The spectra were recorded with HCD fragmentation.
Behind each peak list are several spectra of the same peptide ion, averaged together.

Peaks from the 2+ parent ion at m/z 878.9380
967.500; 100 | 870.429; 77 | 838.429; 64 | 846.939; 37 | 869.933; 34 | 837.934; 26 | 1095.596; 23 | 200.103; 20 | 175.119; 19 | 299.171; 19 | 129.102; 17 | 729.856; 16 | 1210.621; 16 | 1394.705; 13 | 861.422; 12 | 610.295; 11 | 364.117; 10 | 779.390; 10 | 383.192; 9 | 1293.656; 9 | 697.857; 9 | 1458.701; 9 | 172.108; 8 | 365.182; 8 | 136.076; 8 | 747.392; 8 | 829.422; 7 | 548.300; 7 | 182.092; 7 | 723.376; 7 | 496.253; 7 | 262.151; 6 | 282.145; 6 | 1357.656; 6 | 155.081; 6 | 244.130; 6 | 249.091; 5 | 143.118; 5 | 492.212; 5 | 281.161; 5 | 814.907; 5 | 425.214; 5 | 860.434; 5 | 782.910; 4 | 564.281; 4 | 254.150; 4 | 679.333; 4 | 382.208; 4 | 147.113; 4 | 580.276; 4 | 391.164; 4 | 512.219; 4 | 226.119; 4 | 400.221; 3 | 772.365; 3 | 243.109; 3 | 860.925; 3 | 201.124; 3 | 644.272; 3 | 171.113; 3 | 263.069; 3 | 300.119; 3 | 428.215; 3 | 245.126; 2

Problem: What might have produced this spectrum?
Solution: QAVTM(ox)DKPFLNAYSR
Confidence in the match: 99%

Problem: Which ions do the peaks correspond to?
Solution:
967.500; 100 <y8> | 870.429; 77 <?> | 838.429; 64 <?> | 846.939; 37 <parent-64^2> | 869.933; 34 <parent-18^2> | 837.934; 26 <?> | 1095.596; 23 <y9> | 200.103; 20 <b2> | 175.119; 19 <y1> | 299.171; 19 <b3> | 129.102; 17 <?> | 729.856; 16 <y12^2> | 1210.621; 16 <y10> | 1394.705; 13 <y12-64> | 861.422; 12 <?> | 610.295; 11 <y5> | 364.117; 10 <TM(ox)D internal> | 779.390; 10 <y13^2> | 383.192; 9 <b4-17> | 1293.656; 9 <y11-64> | 697.857; 9 <y12-64^2> | 1458.701; 9 <y12> | 172.108; 8 <a2> | 365.182; 8 <?> | 136.076; 8 <imm. Y> | 747.392; 8 <y13-64^2> | 829.422; 7 <?> | 548.300; 7 <y9^2> | 182.092; 7 <b2-18> | 723.376; 7 <y6> | 496.253; 7 <y4> | 262.151; 6 <y2> | 282.145; 6 <b3-17> | 1357.656; 6 <y11> | 155.081; 6 <?> | 244.130; 6 <DK internal> | 249.091; 5 <TM(ox) internal> | 143.118; 5 <AV-28 internal> | 492.212; 5 <TM(ox)DK internal> | 281.161; 5 <b3-18> | 814.907; 5 <y14^2> | 425.214; 5 <y3> | 860.434; 5 <?> | 782.910; 4 <y14-64^2> | 564.281; 4 <?> | 254.150; 4 <?> | 679.333; 4 <y11^2> | 382.208; 4 <b4-18> | 147.113; 4 <?> | 580.276; 4 <?> | 391.164; 4 <M(ox)DK internal> | 512.219; 4 <?> | 226.119; 4 <?> | 400.221; 3 <b4> | 772.365; 3 <b7-18> | 243.109; 3 <?> | 860.925; 3 <?> | 201.124; 3 <VT internal> | 644.272; 3 <b6-18> | 171.113; 3 <AV internal> | 263.069; 3 <M(ox)D internal> | 300.119; 3 <?> | 428.215; 3 <?> | 245.126; 2 <y2-17>

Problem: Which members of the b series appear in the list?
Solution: b2, b3 and b4.

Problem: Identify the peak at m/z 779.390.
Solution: Ion: y13^2. m/z: 779.390. Corresponds to the last 13 residues (VTMDKPFLNAYSR), charge 2+.